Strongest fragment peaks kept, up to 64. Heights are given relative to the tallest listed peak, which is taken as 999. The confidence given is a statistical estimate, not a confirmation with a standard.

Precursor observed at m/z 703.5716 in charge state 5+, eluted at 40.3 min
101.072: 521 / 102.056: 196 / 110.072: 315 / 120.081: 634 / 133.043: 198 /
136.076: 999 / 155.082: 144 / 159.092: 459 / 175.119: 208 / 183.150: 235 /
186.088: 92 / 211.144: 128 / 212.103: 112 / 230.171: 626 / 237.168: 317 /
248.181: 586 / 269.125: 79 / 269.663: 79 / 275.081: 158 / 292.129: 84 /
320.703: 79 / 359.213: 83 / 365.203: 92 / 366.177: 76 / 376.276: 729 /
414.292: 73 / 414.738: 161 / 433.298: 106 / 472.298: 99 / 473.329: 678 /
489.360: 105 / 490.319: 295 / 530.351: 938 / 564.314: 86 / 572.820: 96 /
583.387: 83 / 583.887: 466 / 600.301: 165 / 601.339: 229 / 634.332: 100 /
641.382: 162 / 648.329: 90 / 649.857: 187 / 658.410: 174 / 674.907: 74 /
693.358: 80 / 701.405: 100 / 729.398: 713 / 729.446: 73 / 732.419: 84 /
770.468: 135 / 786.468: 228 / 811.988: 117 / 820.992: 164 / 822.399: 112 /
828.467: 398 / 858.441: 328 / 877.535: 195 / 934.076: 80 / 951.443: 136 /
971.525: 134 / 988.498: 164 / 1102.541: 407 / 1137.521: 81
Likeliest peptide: [TMT6plex]-ELEQVC[Carbamidomethyl]NPIISGLYQGAGGPGPGGFGAQGPK[TMT6plex] 0.99
Modifications: a TMT 6/10/11-plex tag on the N-terminus, carbamidomethylation on C6 and a TMT 6/10/11-plex tag on K31
Formula: C150[13C]8H247N39[15N]2O47S
Backbone bonds with an ion: 15 of 30
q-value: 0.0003
Taxon: Homo sapiens
Observed mass: 3512.822 Da
Order not shown by the fragments: P8-G19, P20-G21, P22-F25
Marked peaks: 101.072 [immonium Q]; 102.056 [immonium E]; 120.081 [immonium F]; 133.043 [immonium C(cam)]; 136.076 [immonium Y]; 155.082 [internal GP]; 183.150 [internal PI-CO]; 186.088 [internal QG]; 211.144 [internal PI]; 212.103 [internal NP]; 230.171 [cleaved tag]; 237.168 [y2++]; 269.125 [internal GGPG]; 275.081 [internal C[Carbamidomethyl]N]; 292.129 [internal YQ]; 359.213 [b1+]; 366.177 [internal PGPGG]; 376.276 [y1+]; 472.298 [b2+]; 473.329 [y2+]; 530.351 [y3+]; 572.820 [y10++]; 601.339 [b3+]; 641.382 [y4-NH3+]; 649.857 [y12++]; 658.410 [y4+]; 701.405 [a4+]; 729.398 [b4+]; 729.446 [y5+]; 786.468 [y6+]; 828.467 [b5+]; 988.498 [b6+]; 1102.541 [b7+]

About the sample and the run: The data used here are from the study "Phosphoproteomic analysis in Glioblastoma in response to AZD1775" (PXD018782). The sample was prepared from Homo sapiens. Proteins were digested with trypsin. Fragmentation = HCD.